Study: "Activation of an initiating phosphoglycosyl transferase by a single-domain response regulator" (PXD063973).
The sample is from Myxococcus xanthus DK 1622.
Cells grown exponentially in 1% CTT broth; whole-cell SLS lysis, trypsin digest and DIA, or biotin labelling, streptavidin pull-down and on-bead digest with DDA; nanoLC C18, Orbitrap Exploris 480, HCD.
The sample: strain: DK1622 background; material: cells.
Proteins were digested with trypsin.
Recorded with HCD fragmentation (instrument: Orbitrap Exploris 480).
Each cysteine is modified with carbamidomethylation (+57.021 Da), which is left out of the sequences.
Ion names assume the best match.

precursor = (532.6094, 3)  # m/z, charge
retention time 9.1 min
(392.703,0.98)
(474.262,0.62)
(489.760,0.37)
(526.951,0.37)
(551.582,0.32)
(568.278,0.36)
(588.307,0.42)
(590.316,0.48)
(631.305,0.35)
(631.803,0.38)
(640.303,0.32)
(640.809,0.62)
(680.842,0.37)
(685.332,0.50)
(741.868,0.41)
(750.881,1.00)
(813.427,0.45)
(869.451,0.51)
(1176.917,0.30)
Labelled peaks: [(392.70, "y8++"), (568.28, "b11++"), (590.32, "y6+"), (631.31, "b13-H2O++"), (631.80, "b13-NH3++"), (640.30, "b13++"), (680.84, "b14-H2O++"), (685.33, "y14++"), (741.87, "y15++"), (869.45, "b9+")]
Possible identities:
#1 LLGRGEADGHEGSVAK: 90%
Formula: C66H110N22O24
Calculated mass: 1594.8063 Da
Precursor mass error: +0.0 ppm
Cleavages seen: 7 of 15
Source protein: histidine kinase (MXAN_6964, Q1CWZ4)
Location: 586-601
Organism: Myxococcus xanthus
Order taken from the database: G3-D8, G12-S13, V14-K16